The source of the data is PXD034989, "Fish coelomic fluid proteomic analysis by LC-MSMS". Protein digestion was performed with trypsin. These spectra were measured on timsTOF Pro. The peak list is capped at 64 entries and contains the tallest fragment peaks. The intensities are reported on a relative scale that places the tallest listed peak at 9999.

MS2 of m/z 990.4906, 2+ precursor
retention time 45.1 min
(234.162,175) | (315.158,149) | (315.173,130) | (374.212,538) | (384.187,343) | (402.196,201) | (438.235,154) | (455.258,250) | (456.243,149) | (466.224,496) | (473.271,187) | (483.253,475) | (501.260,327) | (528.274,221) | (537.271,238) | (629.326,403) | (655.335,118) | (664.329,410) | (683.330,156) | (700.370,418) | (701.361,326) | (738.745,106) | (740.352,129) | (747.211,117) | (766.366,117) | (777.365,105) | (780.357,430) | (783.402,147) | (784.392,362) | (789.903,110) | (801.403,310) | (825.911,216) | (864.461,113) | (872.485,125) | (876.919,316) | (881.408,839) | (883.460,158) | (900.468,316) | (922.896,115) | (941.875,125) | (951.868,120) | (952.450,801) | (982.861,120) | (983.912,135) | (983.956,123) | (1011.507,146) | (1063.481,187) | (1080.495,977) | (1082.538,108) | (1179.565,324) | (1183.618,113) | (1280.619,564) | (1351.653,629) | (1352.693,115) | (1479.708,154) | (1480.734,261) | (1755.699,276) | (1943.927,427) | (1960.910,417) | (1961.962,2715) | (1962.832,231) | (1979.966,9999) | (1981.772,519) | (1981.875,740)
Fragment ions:
| m/z | ion |
|---|---|
| 315.158 | b3+ |
| 374.212 | y3+ |
| 384.187 | b4-H2O+ |
| 402.196 | b4+ |
| 473.271 | a5+ |
| 483.253 | b5-H2O+ |
| 501.260 | b5+ |
| 537.271 | y4+ |
| 629.326 | b6+ |
| 683.330 | b7-NH3+ |
| 700.370 | b7+ |
| 740.352 | y13++ |
| 780.357 | y6+ |
| 783.402 | b8-H2O+ |
| 784.392 | b8-NH3+ |
| 789.903 | y14++ |
| 801.403 | b8+ |
| 876.919 | y16++ |
| 881.408 | y7+ |
| 883.460 | b9-NH3+ |
| 900.468 | b9+ |
| 952.450 | y8+ |
| 1011.507 | b10-NH3+ |
| 1063.481 | y9-NH3+ |
| 1080.495 | y9+ |
| 1082.538 | b11-NH3+ |
| 1179.565 | y10+ |
| 1280.619 | y11+ |
| 1351.653 | y12+ |
| 1479.708 | y13+ |
| 1979.966 | parent+ |
Candidate peptides: {"QVSSVQATVQATDQYAQR": 0.99}
Share of listed intensity explained: 67%
Bond coverage: 13 of 17
Protein: Activated leukocyte cell adhesion molecule a (alcama, A0A8C9ZL57)
Location: 82-99
Residues whose order the peaks leave open: Q1-V2, D13-Q14, A16-R18